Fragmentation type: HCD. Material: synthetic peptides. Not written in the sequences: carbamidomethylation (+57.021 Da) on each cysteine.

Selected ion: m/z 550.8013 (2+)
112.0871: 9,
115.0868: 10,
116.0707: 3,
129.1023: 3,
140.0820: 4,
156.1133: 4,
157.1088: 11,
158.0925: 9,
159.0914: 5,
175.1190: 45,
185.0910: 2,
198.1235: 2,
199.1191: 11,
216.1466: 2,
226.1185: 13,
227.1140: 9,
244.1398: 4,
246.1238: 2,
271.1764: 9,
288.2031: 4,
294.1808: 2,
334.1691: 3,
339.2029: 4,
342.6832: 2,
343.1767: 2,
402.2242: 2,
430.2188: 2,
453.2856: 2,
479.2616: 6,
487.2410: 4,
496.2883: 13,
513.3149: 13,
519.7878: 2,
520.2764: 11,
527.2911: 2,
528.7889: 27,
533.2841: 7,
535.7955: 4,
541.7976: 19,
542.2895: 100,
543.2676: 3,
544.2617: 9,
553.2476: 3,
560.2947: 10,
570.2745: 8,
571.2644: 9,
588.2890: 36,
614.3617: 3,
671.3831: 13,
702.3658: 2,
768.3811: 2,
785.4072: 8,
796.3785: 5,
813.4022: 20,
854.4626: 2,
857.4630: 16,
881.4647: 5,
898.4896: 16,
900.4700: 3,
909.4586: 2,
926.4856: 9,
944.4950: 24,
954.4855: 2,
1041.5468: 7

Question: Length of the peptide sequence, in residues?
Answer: Number of residues: 9.

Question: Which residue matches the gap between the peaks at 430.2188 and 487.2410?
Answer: The spacing comes out at 57.0222. That corresponds to glycine (G), residue mass 57.0215.

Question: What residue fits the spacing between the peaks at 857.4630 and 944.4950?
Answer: The separation is 87.0320, consistent with serine (S) at residue mass 87.0320.

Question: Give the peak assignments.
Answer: y1 175.1190, y2 288.2031, y4 513.3149, y5 614.3617, y6 671.3831, y7 857.4630, y8 944.4950, b2 244.1398, b3 430.2188, b4 487.2410, b5 588.2890, b6++ 343.1767, b7 813.4022, b8 926.4856, y1-H2O 157.1088, y1-NH3 158.0925, y2-NH3 271.1764, y4-NH3 496.2883, b2-NH3 227.1140, b5-H2O 570.2745, b5-NH3 571.2644, b6-H2O++ 334.1691, b7-NH3 796.3785, b8-NH3 909.4586, a2 216.1466, a3 402.2242, a5 560.2947, a7 785.4072, a8 898.4896, parent-H2O++ 541.7976, parent-NH3++ 542.2895, PQ-CO internal 198.1235, PQ internal 226.1185, PQL internal 339.2029, R-NH3 immonium 112.0871, W immonium 159.0914

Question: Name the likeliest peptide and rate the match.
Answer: RSWGTPQLR
Estimated probability: 99%
Lower-ranked matches: none in contention

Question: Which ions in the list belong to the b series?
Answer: b2, b3, b4, b5, b6, b7 and b8.